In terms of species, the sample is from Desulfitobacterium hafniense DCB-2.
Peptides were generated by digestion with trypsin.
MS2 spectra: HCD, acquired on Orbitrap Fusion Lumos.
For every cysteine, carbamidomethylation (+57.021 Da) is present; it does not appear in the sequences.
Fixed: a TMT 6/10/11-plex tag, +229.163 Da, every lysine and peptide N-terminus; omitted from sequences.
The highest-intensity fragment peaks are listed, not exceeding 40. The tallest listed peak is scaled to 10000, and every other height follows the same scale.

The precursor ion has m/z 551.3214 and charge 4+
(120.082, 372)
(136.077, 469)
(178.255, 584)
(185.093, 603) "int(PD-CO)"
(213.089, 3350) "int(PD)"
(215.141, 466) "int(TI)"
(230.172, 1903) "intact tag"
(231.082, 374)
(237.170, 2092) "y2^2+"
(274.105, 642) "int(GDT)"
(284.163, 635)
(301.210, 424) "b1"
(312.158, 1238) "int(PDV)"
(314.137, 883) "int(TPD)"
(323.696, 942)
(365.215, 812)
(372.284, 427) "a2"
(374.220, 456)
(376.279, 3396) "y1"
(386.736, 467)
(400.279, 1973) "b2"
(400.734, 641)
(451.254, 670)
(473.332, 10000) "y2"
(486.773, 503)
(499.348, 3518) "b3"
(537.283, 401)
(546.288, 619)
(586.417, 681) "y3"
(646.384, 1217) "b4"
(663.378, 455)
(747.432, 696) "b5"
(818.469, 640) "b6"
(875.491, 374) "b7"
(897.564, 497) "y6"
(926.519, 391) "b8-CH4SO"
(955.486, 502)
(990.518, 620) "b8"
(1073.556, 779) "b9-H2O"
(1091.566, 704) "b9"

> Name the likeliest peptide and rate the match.
AVVM(+15.99)TAGDTITPDVLPK
Est. probability: 99%

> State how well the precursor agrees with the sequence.
Compared with the calculated m/z (551.3169), the error amounts to +8.2 ppm.

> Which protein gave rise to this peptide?
Sigma54 specific transcriptional regulator, Fis family (Dhaf_4608, B8FXK8), residues 574 to 590.

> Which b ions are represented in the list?
b1, b2, b3, b4, b5, b6, b7, b8 and b9.